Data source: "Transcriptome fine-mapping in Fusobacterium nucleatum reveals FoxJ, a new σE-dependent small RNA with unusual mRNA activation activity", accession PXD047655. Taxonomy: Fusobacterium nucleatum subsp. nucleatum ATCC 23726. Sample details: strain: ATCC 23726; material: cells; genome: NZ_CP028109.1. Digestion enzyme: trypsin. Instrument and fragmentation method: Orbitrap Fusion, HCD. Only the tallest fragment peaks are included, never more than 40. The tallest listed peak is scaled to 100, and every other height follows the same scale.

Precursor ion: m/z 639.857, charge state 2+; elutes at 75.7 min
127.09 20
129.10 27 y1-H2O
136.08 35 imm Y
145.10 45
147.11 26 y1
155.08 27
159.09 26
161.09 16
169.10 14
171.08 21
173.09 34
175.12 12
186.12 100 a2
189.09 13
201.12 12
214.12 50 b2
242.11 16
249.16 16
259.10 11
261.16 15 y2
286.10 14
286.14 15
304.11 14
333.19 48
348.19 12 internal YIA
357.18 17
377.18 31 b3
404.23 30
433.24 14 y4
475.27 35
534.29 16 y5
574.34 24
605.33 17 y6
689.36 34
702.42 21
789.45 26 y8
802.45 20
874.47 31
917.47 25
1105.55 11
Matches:
  NVYIALATTANK (0.99)
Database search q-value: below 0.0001 | From protein: Pyridine nucleotide-disulfide oxidoreductase (ndh, D5RCL2) | Residues: 299-310 | Organism: Fusobacterium nucleatum | Neutral mass: 1277.699 Da | Order not shown by the fragments: N1-V2, A5-L6, T9-A10
Looks chimeric with: ATSTDIDVAAWK/2 at m/z 639.32, with 173.09 b2 | 333.19 y2 | 404.23 y3 | 475.27 y4 | 574.34 y5 | 689.36 y6 | 802.45 y7 | 917.47 y8 | 1105.55 y10